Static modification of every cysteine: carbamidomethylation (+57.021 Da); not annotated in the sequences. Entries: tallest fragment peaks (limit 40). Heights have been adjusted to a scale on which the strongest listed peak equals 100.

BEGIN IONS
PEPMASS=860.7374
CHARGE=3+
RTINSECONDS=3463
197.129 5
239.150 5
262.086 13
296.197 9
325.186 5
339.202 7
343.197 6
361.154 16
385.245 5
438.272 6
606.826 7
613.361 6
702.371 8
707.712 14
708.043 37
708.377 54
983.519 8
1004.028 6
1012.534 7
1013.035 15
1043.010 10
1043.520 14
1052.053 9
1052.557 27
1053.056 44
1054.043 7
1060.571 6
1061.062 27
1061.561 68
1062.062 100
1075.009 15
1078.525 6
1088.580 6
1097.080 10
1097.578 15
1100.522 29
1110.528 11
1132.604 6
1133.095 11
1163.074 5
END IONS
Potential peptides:
#1 M(ox)NVAPACLPERDWAESTLM(ox)TQK	weak
Precursor neutral mass: 2579.190 Da
Peak identities: 262.086 is b2 | 361.154 is b3 | 1043.010 is y18-CH4SO++ | 1043.520 is y18-CH4SO++ isotope | 1075.009 is y18++ | 1078.525 is y19-CH4SO++ | 1110.528 is y19++

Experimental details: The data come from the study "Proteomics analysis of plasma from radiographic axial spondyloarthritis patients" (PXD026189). Sampled organism(s): Homo sapiens. Sample conditions: material: depleted plasma; treatment: adalimumab; clinical group: axial spondyloarthritis, non-responder. Digestion: trypsin. The measurements were made on Q Exactive HF.